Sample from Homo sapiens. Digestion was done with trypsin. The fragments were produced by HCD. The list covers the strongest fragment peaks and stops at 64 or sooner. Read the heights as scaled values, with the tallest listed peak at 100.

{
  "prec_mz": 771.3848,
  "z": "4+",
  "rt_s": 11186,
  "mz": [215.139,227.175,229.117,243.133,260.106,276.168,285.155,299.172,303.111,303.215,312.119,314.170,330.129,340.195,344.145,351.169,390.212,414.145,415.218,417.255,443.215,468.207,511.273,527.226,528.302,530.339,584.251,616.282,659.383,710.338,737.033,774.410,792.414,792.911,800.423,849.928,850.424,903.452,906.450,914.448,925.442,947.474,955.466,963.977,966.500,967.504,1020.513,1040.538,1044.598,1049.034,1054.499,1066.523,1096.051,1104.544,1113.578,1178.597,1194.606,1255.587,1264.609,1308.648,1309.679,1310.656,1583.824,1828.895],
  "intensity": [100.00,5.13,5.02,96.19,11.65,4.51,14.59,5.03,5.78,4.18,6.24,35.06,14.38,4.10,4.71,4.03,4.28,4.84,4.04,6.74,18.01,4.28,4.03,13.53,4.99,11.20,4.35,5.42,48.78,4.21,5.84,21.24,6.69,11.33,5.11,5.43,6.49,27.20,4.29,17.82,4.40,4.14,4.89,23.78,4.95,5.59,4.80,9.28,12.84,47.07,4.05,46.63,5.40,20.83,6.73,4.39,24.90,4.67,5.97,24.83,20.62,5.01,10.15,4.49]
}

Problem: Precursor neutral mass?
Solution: The calculation (m/z − 1.00728) × 4 returns 3081.510 Da.

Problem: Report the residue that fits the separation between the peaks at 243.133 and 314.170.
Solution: Taking the difference yields 71.037, in agreement with alanine (A), residue mass 71.037.

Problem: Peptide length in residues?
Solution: 26 residues long.

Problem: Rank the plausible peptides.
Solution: LEAELGNMQGLVEDFKNKYEDEINKR (prob. 99%)

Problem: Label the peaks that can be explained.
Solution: 215.139 (a2) | 229.117 (VE internal) | 243.133 (b2) | 260.106 (MQ internal) | 285.155 (LGN internal) | 299.172 (QGL internal) | 303.111 (GNM internal) | 303.215 (y2) | 312.119 (EAE-H2O internal) | 314.170 (b3) | 330.129 (EAE internal) | 344.145 (VED internal) | 390.212 (FKN internal) | 415.218 (a4) | 417.255 (y3) | 443.215 (b4) | 530.339 (y4) | 659.383 (y5) | 710.338 (b7-NH3) | 774.410 (y6) | 792.414 (y12 2+) | 792.911 (y12 2+ isotope) | 849.928 (y13 2+) | 850.424 (y13 2+ isotope) | 903.452 (y7) | 914.448 (y14 2+) | 947.474 (y24 3+) | 955.466 (y15-NH3 2+) | 963.977 (y15 2+) | 1020.513 (y16 2+) | 1040.538 (y17-NH3 2+) | 1049.034 (y17 2+) | 1066.523 (y8) | 1104.544 (y18-NH3 2+) | 1178.597 (y19 2+) | 1194.606 (y9) | 1255.587 (y21-NH3 2+) | 1308.648 (y10) | 1583.824 (y12)